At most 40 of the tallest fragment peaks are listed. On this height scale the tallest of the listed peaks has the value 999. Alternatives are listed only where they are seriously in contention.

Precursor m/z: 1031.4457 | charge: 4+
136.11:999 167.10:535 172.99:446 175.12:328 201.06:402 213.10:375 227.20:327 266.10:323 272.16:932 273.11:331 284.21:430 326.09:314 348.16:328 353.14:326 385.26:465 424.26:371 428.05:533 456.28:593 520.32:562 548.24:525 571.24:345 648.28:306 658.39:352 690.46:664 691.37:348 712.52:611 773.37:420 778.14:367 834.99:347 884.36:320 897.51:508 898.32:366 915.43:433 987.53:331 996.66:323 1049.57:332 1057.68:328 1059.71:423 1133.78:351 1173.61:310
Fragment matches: none made
Plausible peptides: unassigned
Observed mass: 4121.754 Da

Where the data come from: Derived from Mus musculus. Recorded on Orbitrap Fusion Lumos. MS2 resolution: low (0.5 m/z tolerance).